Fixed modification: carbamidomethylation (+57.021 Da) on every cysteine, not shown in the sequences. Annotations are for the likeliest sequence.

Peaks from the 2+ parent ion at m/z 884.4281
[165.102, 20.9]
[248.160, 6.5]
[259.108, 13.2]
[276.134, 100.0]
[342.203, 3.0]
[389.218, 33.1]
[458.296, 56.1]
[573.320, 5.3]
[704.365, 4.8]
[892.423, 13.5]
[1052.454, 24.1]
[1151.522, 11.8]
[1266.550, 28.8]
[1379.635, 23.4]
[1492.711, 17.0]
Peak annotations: 248.160 y(2) | 458.296 y(4) | 573.320 y(5) | 704.365 y(6) | 892.423 y(8) | 1052.454 y(9) | 1151.522 y(10) | 1266.550 y(11) | 1379.635 y(12) | 1492.711 y(13) | 276.134 b(2) | 389.218 b(3) | 259.108 b(2)-NH3 | 342.203 internal IID
Candidate: FQIIDVCGMMDPITK (confident, 99%)
Modifications: only the fixed ones
Precursor error: +0.6 ppm
Intensity explained: 94%
Cleavages seen: 10 of 14
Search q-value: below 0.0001
Protein match: Acetolactate synthase (PP_1157, Q877U6)
Organism: Pseudomonas putida
Order not fixed by the main ion series: F1-Q2, G8-M9, P12-I13, T14-K15

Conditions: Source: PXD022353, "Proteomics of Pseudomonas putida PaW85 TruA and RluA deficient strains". Sampled organism(s): Pseudomonas putida KT2440. Recorded for this sample: strain: PaW85 (KT2440 isogenic); material: whole cells; genotype: rluA deletion; medium: M9 glucose + casamino acids; time: mid-log phase. Digestion enzyme: trypsin. Spectra were acquired on LTQ Orbitrap XL.